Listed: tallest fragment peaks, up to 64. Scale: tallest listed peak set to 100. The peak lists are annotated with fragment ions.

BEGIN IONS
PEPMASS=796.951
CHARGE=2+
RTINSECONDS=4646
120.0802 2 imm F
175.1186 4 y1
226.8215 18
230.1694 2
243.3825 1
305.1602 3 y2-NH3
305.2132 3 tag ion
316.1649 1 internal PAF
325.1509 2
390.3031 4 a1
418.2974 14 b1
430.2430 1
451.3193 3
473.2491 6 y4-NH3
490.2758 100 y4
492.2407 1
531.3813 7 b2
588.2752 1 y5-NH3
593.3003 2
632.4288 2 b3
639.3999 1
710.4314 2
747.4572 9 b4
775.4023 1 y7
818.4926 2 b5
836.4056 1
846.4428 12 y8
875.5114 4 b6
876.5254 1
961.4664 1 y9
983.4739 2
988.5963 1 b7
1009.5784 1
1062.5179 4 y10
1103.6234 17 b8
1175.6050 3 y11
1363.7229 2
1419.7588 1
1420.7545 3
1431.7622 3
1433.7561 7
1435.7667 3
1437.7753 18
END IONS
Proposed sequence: [+304.2071]-LITDAGIDPAFR
Match probability: 0.99
Next best: none found
Mods: a TMTpro tag on the N-terminus; Molecular formula: C66[13C]7H118N16[15N]2O21; Calculated mass: 1591.8894 Da; Bonds covered: 9 of 11; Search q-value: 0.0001

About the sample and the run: Proteins were subjected to digestion with trypsin. Recorded on Orbitrap Fusion Lumos.